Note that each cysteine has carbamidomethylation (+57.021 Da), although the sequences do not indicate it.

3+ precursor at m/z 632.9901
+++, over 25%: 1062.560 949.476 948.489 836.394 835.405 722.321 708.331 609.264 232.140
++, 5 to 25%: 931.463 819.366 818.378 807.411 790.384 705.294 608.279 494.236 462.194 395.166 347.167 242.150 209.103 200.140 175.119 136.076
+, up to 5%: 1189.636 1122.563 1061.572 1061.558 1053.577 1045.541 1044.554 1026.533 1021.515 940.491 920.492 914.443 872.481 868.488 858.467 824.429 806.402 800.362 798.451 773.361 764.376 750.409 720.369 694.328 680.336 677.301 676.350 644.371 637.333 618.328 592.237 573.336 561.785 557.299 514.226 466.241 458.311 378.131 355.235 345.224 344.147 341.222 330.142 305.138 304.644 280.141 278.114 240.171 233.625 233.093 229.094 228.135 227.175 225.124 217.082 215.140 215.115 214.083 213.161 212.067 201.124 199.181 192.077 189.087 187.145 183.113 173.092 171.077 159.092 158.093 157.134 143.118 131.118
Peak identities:
175.119 → y1
232.140 → y2
347.167 → y3
462.194 → y4
609.264 → y5
305.138 → y5^2
708.331 → y6
836.394 → y7
949.476 → y8
1062.560 → y9
209.103 → b2
280.141 → b3
395.166 → b4
494.236 → b5
608.279 → b6
304.644 → b6^2
722.321 → b7
835.405 → b8
948.489 → b9
1061.572 → b10
1189.636 → b11
158.093 → y1-NH3
215.115 → y2-NH3
330.142 → y3-NH3
592.237 → y5-NH3
819.366 → y7-NH3
1045.541 → y9-NH3
705.294 → b7-NH3
818.378 → b8-NH3
931.463 → b9-NH3
1044.554 → b10-NH3
466.241 → a5
694.328 → a7
807.411 → a8
920.492 → a9
199.181 → int IL-CO
200.140 → int NI-CO
227.175 → int IL
228.135 → int NI
229.094 → int NN
242.150 → int LQ
355.235 → int LLQ
378.131 → int FDD
Top candidate: AHADVNNILLQVFDDGR
Confidence: 99%
Elemental formula: C82H129N25O27 | Theoretical neutral mass: 1895.9490 Da | Backbone bonds with an ion: 15 of 16 | Observed mass: 1895.948 Da

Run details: The material is from Pseudomonas aeruginosa BWHPSA046. The sample: strain: PAO1; material: total cell lysate; extract: streptavidin enrichment of desthiobiotin-clicked proteins. The sample was digested using trypsin. Data acquired on Q Exactive Plus. Charge deconvolution was applied to those fragments whose charge was readable.